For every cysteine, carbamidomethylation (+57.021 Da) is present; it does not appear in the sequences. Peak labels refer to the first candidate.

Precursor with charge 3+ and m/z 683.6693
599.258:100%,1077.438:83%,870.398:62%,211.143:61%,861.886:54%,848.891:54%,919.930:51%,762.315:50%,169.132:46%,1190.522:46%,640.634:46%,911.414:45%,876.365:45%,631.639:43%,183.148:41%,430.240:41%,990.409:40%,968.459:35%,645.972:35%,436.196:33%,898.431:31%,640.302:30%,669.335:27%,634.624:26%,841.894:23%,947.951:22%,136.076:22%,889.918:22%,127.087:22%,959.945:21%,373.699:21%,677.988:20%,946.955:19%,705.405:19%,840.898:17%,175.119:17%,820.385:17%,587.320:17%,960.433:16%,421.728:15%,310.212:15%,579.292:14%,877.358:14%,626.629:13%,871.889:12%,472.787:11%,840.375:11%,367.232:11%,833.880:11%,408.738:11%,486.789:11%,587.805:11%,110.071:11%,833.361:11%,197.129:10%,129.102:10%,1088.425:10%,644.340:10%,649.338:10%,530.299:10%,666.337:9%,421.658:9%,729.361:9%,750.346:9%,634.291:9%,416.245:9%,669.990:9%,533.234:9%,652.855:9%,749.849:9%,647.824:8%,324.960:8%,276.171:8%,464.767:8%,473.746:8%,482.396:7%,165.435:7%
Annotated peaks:
y4: 599.258
y8: 1077.438
y14++: 870.398
b2: 211.143
y14-NH3++: 861.886
y15++: 919.930
y5: 762.315
int. PV-CO: 169.132
y9: 1190.522
y15-NH3++: 911.414
y6: 876.365
a2: 183.148
b8++: 430.240
y7: 990.409
y16++: 968.459
y16+++: 645.972
y3: 436.196
y13++: 841.894
immonium Y: 136.076
y16-NH3++: 959.945
precursor-NH3+++: 677.988
y1: 175.119
b11++: 587.320
b8-NH3++: 421.728
b3: 310.212
b4: 367.232
b9++: 486.789
immonium H: 110.071
int. PV: 197.129
b12++: 644.340
b10++: 530.299
y11++ 13C: 750.346
y11++: 749.849
Shortlist:
1. LPVGPSHK[Carbamyl]LSNNYYCTR (leaning)
Neutral mass: 2047.986 Da

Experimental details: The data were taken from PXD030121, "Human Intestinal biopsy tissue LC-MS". The biological source of the sample is Homo sapiens. Experimental condition: material: colon biopsy tissue; clinical group: severe ulcerative colitis; treatment: none (no infliximab history). Proteolysis: trypsin. How were the spectra acquired? On Orbitrap Exploris 480, using HCD.